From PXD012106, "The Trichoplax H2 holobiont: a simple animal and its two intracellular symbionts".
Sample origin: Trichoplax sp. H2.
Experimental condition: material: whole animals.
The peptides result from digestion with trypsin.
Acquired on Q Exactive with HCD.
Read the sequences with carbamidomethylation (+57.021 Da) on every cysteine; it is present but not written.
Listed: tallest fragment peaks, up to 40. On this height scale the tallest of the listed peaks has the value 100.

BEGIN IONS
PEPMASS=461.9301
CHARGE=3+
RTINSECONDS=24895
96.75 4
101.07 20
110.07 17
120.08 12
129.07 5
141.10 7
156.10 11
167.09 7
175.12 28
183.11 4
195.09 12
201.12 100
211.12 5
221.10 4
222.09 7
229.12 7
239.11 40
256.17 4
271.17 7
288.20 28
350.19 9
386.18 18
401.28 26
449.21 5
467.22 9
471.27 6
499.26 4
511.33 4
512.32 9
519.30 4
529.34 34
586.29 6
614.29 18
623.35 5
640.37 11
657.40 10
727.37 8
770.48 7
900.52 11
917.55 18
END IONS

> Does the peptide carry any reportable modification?
Modifications to report: none.

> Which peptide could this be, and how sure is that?
DITHFIQQILR (firm)

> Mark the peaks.
175.12 [y1]; 288.20 [y2]; 401.28 [y3]; 529.34 [y4]; 657.40 [y5]; 770.48 [y6]; 917.55 [y7]; 229.12 [b2]; 467.22 [b4]; 614.29 [b5]; 727.37 [b6]; 271.17 [y2-NH3]; 511.33 [y4-H2O]; 512.32 [y4-NH3]; 640.37 [y5-NH3]; 900.52 [y7-NH3]; 519.30 [y8-NH3++]; 449.21 [b4-H2O]; 201.12 [a2]; 586.29 [a5]; 211.12 [internal TH-CO]; 221.10 [internal TH-H2O]; 239.11 [internal TH]; 386.18 [internal THF]; 499.26 [internal ITHF]; 101.07 [immonium Q]; 110.07 [immonium H]; 120.08 [immonium F]